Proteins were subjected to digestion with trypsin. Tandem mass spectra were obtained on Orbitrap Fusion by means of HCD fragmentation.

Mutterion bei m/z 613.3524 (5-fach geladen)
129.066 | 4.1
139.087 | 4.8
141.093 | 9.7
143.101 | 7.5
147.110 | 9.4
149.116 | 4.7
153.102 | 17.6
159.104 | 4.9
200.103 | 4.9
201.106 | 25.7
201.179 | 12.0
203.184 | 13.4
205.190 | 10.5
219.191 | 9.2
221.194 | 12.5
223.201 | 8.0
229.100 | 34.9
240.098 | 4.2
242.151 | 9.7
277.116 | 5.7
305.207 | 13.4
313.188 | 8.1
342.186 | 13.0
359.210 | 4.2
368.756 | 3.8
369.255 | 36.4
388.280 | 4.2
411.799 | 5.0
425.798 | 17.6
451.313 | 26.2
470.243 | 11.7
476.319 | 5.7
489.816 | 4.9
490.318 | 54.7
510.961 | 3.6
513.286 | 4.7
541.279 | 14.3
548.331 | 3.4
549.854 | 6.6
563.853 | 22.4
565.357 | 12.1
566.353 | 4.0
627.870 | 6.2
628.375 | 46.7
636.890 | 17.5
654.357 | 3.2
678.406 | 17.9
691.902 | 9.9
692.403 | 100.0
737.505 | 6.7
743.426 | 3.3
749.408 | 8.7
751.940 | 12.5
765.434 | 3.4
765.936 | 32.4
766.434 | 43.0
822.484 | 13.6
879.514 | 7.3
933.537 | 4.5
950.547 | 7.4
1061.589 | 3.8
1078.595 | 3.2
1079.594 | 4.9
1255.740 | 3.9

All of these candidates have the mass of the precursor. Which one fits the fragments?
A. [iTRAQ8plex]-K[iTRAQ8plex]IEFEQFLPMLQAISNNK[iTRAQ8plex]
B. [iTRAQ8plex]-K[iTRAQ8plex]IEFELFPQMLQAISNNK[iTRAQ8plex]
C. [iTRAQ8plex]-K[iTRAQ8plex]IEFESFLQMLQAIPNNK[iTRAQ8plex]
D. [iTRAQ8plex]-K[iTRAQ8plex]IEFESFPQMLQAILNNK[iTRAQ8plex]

Choose A, [iTRAQ8plex]-K[iTRAQ8plex]IEFEQFLPMLQAISNNK[iTRAQ8plex]. Matched b and y ions stand at 16 for A, 13 for B, 9 for C and 10 for D.

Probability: 99%
Annotation: b6²⁺ (692.403); b3²⁺ (490.318); b5²⁺ (628.375); y4 (766.434); b1²⁺ (369.255); internal PM (229.100); b7²⁺ (765.936); y1 (451.313); internal PM-CO (201.106); b4²⁺ (563.853); b2²⁺ (425.798); internal PMLQA (541.279); b8²⁺ (822.484); y2 (565.357); y4-NH3 (749.408); y6 (950.547); y5 (879.514); b1 (737.505); internal EF (277.116); internal QA (200.103); b5 (1255.740); y7-NH3 (1061.589); y2-NH3 (548.331); internal PMLQAI (654.357); y7 (1078.595)